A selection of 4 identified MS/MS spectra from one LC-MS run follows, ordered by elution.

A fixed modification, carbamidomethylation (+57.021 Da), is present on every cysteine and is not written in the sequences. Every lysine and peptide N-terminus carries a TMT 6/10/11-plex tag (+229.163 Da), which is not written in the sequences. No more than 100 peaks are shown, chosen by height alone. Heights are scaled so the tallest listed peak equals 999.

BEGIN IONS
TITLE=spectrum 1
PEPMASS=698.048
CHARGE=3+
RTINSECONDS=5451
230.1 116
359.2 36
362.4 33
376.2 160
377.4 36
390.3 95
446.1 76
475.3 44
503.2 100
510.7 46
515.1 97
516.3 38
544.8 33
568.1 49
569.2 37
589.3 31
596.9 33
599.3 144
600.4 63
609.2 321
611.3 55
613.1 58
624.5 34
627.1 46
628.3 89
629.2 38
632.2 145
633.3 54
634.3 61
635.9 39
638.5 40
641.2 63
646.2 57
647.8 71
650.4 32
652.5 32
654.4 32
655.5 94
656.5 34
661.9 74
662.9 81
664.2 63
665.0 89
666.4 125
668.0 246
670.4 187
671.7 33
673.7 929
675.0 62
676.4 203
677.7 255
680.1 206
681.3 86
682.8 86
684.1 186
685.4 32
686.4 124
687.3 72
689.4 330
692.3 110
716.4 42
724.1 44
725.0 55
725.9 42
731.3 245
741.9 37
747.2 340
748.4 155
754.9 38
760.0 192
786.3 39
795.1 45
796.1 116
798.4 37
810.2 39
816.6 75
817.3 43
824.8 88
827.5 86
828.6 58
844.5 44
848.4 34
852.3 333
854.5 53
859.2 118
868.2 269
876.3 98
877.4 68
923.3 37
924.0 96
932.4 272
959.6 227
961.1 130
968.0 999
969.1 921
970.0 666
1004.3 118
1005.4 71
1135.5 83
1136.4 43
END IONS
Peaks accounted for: 376.2 y1, 716.4 y4, 844.5 y5, 544.8 y7^2, 609.2 y8^2, 673.7 y9^2, 731.3 y10^2, 852.3 y12^2, 390.3 b1, 503.2 b2, 632.2 b3, 747.2 b4, 876.3 b5, 1004.3 b6, 1135.5 b7, 628.3 y3-NH3, 827.5 y5-NH3, 475.3 a2, 692.3 prec-H2O^3, 377.4 y1 M+1, 629.2 y3-NH3 M+1, 633.3 b3 M+1, 748.4 b4 M+1, 828.6 y5-NH3 M+1, 877.4 b5 M+1, 1005.4 b6 M+1, 1136.4 b7 M+1
Peptide call: CLEDEQMLQAIRK
Chance of being right: 0.99
Bond coverage: 10 of 12

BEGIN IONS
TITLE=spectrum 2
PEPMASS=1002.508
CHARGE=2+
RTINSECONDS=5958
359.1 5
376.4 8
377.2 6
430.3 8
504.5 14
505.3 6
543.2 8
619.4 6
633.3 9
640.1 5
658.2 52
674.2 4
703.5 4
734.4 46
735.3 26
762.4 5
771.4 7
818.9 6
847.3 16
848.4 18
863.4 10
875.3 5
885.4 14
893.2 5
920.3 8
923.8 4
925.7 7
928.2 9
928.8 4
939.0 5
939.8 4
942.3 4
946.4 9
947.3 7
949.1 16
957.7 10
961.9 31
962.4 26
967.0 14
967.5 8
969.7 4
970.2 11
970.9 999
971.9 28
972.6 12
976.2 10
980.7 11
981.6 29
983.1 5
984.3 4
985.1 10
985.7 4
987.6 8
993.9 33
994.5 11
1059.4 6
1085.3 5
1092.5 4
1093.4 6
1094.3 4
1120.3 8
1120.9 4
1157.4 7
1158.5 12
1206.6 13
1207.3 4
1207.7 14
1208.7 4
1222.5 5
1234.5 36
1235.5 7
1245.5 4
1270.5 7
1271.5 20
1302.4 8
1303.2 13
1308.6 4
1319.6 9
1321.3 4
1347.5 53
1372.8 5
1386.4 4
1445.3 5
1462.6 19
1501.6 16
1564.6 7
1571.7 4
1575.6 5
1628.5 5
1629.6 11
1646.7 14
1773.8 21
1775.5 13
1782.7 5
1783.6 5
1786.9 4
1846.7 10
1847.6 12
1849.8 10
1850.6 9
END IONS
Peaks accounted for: 734.4 b5, 735.3 b5 M+1
Peptide call: FGGQDIFM[Oxidation]TEEQK
Chance of being right: 0.90
Bond coverage: 1 of 12

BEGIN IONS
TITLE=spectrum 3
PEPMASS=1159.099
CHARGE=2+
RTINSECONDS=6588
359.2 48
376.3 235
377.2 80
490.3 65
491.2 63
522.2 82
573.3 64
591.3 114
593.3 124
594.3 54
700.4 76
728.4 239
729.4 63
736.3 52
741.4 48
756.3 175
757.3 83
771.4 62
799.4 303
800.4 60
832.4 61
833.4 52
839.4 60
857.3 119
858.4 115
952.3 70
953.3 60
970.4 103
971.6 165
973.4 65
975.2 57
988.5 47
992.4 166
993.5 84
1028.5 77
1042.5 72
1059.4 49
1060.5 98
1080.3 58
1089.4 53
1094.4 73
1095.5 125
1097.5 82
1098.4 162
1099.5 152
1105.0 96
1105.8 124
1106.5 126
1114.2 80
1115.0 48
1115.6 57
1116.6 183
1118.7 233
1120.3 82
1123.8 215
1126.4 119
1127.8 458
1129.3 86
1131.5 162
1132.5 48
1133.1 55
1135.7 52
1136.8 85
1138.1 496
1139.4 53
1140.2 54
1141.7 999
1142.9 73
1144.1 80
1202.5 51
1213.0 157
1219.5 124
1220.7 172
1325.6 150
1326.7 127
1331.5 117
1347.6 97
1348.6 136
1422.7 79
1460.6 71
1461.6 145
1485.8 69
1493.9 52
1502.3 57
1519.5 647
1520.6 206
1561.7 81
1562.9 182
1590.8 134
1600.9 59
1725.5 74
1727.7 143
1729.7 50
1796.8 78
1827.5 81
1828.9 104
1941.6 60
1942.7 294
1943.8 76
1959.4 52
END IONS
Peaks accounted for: 376.3 y1, 832.4 y5, 992.4 y6, 1219.5 y8, 1347.6 y9, 1460.6 y10, 1561.7 y11, 522.2 b2, 593.3 b3, 756.3 b4, 857.3 b5, 970.4 b6, 1098.4 b7, 1325.6 b9, 1485.8 b10, 1727.7 b12, 573.3 y3-NH3, 700.4 y4-H2O, 1202.5 y8-NH3, 839.4 b5-H2O, 952.3 b6-H2O, 1080.3 b7-H2O, 728.4 a4, 377.2 y1 M+1, 594.3 b3 M+1, 757.3 b4 M+1, 993.5 y6 M+1, 1326.7 b9 M+1
Peptide call: EYAYTLQNLCNQVDK
Chance of being right: 0.99
Bond coverage: 10 of 14

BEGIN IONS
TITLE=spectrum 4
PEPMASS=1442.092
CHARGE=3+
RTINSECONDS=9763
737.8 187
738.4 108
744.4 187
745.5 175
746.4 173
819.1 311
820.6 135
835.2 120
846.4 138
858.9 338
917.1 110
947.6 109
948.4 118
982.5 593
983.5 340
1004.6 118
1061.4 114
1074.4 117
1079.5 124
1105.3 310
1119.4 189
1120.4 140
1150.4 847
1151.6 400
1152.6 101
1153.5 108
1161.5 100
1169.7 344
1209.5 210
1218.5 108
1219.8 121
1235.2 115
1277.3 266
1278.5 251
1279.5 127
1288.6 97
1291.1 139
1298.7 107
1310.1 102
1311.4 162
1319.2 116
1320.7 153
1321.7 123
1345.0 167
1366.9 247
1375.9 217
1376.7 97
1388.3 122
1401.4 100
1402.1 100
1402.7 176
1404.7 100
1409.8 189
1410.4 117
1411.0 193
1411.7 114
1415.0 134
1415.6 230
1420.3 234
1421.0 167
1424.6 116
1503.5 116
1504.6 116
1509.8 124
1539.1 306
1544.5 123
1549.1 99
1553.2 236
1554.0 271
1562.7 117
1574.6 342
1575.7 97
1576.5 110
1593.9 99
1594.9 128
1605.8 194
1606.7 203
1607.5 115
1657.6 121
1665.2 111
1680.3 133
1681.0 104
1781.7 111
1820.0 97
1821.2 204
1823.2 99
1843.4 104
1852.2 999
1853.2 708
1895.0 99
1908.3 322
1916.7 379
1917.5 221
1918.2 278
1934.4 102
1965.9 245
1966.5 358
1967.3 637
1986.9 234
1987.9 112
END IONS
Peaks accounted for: 846.4 y6, 1074.4 y8, 1288.6 y10, 1574.6 y13, 1986.9 y17, 1657.6 y29^2, 1918.2 y34^2, 835.2 b13^2, 1895.0 b15, 1105.3 b18^2, 1169.7 b19^2, 1319.2 b22^2, 1375.9 b23^2, 1575.7 y13 M+1, 1987.9 y17 M+1
Peptide call: M[Oxidation]IHTPDADLDVTNILQADEPTTLATNTLDLNSVLGK
Chance of being right: 0.90
Bond coverage: 11 of 35

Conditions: Origin (species): Mus musculus. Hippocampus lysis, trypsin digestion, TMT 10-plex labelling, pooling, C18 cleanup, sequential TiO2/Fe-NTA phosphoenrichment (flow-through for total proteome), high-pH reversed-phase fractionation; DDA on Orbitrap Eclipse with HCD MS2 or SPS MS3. Sample details: strain: C57BL/6J background; material: hippocampus; time: postnatal day 20; extract: total proteome (phospho-enrichment flow-through), high-pH reversed-phase fraction; tmt mix: 5 control and 5 Ndr1/2 double knockout hippocampi; fraction: high-pH fraction 4. The digestion used trypsin. Peptides were fragmented with CID and the spectra were recorded on Orbitrap Eclipse. Fragments were measured at unit resolution, so match them within 0.5 m/z.